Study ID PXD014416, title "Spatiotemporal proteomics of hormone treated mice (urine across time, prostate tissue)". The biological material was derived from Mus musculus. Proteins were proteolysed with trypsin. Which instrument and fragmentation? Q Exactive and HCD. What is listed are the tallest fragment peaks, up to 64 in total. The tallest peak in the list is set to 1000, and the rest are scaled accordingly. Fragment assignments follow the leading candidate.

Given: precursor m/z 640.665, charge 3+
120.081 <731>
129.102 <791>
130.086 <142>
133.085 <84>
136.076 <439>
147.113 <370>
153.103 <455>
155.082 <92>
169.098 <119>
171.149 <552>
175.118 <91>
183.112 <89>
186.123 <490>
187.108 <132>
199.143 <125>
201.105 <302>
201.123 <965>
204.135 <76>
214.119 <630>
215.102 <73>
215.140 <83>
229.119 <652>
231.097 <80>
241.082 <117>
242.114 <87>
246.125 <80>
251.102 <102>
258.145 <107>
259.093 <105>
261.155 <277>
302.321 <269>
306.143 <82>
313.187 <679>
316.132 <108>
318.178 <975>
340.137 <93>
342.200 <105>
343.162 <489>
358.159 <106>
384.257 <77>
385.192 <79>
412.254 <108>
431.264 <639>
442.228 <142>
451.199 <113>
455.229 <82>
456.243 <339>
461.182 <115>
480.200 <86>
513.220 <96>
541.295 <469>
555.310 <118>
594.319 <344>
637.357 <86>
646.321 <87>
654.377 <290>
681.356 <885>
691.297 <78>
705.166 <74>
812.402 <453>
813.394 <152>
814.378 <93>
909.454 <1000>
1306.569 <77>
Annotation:
* 147.113 = y1 +K
* 204.135 = y2 +G
* 261.155 = y3 +G
* 318.178 = y4 +G
* 431.264 = y5 +I
* 594.319 = y6 +Y
* 681.356 = y7 +S
* 812.402 = y8 +M
* 909.454 = y9 +P
* 455.229 = y9²⁺
* 199.143 = b2 +VV
* 313.187 = b3 +N
* 412.254 = b4 +V
* 541.295 = b5 +E
* 654.377 = b6 +I
* 129.102 = y1-H2O
* 130.086 = y1-NH3
* 186.123 = y2-H2O
* 187.108 = y2-NH3
* 637.357 = b6-NH3
* 171.149 = a2
* 201.123 = internal VE-CO
* 214.119 = internal VN
* 229.119 = internal VE
* 231.097 = internal EE-CO
* 241.082 = internal EE-H2O
* 251.102 = internal SY
* 259.093 = internal EE
* 316.132 = internal PMS
* 342.200 = internal VEI
* 343.162 = internal NVE
* 358.159 = internal VEE
* 442.228 = internal VNVE
* 456.243 = internal NVEI
* 136.076 = immonium Y
Possible peptides:
#1 VVNVEIVEEPMSYIGGGK (0.99)
Mods: none; Monoisotopic mass: 1918.9710 Da; Cleavages seen: 14 of 17; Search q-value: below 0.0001; Protein match: Synemin (Synm, Q70IV5); Position in protein: 745-762; Protein's organism: Mus musculus; Measured neutral mass: 1918.973 Da; Order not shown by the fragments: V7-E9